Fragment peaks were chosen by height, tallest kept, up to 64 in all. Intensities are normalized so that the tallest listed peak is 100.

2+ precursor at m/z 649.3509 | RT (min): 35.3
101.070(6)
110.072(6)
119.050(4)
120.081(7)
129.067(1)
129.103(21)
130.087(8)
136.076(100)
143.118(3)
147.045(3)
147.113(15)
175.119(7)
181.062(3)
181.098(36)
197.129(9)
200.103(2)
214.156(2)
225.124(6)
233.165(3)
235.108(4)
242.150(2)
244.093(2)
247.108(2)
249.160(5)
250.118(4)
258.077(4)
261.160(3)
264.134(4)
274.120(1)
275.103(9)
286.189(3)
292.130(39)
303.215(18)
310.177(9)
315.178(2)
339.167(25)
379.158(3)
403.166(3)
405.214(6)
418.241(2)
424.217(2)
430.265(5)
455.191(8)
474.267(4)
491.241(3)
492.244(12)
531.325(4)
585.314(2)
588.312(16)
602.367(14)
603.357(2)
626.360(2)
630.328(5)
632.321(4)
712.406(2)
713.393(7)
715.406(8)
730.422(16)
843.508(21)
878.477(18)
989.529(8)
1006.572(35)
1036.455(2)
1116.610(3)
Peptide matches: {"YQYLQAIDRK": "70%", "YQYIQAIDRK": "25%"}
Fragment matches (best match): 101.070 immonium Q, 129.103 y1-H2O, 130.087 y1-NH3, 136.076 immonium Y, 147.113 y1, 200.103 internal-QA, 214.156 internal-LQ-CO, 242.150 internal-LQ, 264.134 a2, 274.120 b2-H2O, 275.103 b2-NH3, 286.189 y2-NH3, 292.130 b2, 303.215 y2, 405.214 internal-QYL, 418.241 y3, 455.191 b3, 531.325 y4, 602.367 y5, 712.406 y6-H2O, 713.393 y6-NH3, 730.422 y6, 843.508 y7, 1006.572 y8, 1116.610 y9-H2O

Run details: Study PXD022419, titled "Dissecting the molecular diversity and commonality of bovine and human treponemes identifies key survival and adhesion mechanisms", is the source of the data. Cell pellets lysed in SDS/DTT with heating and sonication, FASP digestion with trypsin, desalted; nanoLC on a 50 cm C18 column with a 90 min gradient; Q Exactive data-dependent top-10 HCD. The enzyme used for digestion was trypsin. Note that the instrument was Q Exactive.